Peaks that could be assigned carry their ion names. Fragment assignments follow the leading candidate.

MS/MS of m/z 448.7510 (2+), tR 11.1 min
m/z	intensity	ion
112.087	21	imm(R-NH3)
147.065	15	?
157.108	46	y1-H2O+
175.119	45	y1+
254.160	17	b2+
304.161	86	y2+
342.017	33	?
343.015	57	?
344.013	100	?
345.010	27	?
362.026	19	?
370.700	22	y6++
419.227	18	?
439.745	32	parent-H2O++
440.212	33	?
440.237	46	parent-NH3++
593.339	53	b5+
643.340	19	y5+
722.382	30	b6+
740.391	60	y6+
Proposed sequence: RPPLEER, 0.95
Mods: none
Theoretical neutral mass: 895.4876 Da
Precursor mass error: -0.1 ppm
Share of listed intensity explained: 61%
Cleavages seen: 4 of 6
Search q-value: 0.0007
Taxon: Escherichia coli
Observed mass: 895.487 Da
Residues the ladder does not order: P3-E5

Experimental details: The sample material stems from Escherichia coli. The digestion used trypsin. Acquisition instrument: Orbitrap Astral.